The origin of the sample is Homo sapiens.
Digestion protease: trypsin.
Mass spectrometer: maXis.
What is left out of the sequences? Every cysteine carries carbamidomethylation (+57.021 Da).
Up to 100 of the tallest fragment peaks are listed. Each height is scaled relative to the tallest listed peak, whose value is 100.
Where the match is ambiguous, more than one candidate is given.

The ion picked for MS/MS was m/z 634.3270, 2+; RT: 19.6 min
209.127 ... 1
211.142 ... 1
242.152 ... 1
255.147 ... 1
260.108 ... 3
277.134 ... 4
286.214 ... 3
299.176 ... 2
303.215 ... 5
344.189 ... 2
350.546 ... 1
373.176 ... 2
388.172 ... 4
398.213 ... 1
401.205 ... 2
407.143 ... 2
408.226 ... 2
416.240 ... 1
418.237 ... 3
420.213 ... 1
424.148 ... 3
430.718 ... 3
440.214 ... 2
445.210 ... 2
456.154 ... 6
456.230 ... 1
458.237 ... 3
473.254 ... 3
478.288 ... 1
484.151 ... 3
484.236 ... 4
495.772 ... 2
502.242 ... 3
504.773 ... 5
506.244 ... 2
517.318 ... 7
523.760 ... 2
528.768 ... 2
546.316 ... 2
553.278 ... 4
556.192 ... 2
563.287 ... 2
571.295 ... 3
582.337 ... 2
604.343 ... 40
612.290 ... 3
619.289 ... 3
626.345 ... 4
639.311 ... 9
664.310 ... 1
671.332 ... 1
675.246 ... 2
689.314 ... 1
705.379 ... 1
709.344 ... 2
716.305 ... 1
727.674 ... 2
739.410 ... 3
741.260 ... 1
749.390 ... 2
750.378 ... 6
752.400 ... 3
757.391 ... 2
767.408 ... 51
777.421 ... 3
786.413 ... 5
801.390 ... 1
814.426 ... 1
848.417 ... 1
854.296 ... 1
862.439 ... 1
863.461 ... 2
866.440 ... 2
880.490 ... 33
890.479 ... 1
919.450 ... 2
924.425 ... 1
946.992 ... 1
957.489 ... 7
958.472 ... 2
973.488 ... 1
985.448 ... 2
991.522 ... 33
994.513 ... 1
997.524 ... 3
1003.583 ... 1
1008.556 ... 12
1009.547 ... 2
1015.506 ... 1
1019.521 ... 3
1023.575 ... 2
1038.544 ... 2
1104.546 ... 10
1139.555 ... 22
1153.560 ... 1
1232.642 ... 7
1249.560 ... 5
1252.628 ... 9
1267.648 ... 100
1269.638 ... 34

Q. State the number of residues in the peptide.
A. Number of residues: 11.

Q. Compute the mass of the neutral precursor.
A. M = (m/z − 1.00728) × 2 = 1266.639 Da.

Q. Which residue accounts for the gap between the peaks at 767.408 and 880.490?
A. That is a gap of 113.082, so it matches leucine or isoleucine (L/I) (residue mass 113.084).

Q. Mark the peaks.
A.
1267.648 p
767.408 y6
604.343 y5
991.522 y8-NH3
880.490 y7
1008.556 y8
517.318 y4
750.378 y6-NH3
303.215 y2
504.773 y8 2+
388.172 b4
418.237 y3
260.108 b3
458.237 internal-SVDR
863.461 y7-NH3
749.390 y6-H2O
495.772 y8-H2O 2+
664.310 b6

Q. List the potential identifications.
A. GAMQLYSVDRK
Probability correct: 99%

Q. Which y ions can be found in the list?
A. y2, y3, y4, y5, y6, y7 and y8.

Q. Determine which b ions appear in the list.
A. b3, b4 and b6.